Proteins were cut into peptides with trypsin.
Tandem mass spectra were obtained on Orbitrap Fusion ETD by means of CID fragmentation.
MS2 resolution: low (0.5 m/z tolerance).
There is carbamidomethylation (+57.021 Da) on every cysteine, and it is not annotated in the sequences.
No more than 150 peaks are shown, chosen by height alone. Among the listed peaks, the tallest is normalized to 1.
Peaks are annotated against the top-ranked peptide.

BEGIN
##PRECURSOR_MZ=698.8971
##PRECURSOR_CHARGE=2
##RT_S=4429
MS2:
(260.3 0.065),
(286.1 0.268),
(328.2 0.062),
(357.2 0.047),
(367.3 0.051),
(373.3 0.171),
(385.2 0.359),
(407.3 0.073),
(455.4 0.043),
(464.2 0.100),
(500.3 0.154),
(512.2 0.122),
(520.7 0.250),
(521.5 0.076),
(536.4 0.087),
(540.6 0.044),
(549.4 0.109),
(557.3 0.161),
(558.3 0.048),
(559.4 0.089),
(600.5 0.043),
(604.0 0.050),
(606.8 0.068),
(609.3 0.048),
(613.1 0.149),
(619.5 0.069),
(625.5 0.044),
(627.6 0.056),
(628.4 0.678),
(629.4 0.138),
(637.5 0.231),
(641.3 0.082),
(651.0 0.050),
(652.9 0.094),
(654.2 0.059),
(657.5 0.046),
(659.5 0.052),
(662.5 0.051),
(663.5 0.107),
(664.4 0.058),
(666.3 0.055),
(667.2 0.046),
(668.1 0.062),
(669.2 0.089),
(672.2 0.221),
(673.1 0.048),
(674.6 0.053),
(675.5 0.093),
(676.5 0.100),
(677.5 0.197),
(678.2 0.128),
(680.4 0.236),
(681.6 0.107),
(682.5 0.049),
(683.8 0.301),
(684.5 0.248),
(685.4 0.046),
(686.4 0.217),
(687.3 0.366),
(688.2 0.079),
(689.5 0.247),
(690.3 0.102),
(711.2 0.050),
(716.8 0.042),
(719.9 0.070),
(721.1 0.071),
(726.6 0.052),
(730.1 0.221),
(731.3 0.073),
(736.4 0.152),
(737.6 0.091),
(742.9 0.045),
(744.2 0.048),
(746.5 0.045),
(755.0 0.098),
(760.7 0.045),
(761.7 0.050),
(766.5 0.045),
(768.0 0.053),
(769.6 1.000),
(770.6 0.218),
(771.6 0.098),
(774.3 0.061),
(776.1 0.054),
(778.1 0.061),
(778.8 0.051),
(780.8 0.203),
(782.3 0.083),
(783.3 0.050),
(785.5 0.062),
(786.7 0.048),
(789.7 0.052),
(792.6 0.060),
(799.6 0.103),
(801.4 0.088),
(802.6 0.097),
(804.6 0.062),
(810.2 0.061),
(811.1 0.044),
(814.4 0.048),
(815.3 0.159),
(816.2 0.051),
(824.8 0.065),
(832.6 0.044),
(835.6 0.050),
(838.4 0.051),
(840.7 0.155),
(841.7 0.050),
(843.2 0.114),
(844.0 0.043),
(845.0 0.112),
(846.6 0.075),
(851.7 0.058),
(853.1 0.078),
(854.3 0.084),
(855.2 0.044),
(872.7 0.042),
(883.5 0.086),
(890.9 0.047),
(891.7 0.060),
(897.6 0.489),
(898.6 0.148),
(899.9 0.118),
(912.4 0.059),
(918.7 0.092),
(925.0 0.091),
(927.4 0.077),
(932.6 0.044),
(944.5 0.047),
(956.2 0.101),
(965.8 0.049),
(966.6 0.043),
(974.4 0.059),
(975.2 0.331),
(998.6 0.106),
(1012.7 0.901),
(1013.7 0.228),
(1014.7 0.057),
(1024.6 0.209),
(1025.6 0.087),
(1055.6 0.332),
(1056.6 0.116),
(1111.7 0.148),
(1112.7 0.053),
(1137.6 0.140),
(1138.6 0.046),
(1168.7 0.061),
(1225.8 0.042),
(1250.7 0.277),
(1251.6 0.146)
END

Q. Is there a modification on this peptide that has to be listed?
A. Yes, the peptide carries carbamylation on the N-terminus.

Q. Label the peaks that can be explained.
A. 260.3 y2; 373.3 y3; 559.4 y4; 769.6 y6; 840.7 y7; 897.6 y8; 1012.7 y9; 1111.7 y10; 613.1 y11^2; 286.1 b2; 385.2 b3; 500.3 b4; 557.3 b5; 628.4 b6; 838.4 b8; 1024.6 b9; 1137.6 b10; 1250.7 b11; 367.3 b3-H2O; 357.2 a3; 558.3 b5 iso1; 629.4 b6 iso1; 770.6 y6 iso1; 841.7 y7 iso1; 898.6 y8 iso1; 1013.7 y9 iso1; 1025.6 b9 iso1; 1112.7 y10 iso1; 1138.6 b10 iso1; 1251.6 b11 iso1

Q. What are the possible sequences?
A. (+43.01)-ELVDGAPLWLLK [fairly high, 90%]

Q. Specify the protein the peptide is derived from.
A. F-box only protein 2 (Fbxo2, Q80UW2), residues 84 to 95.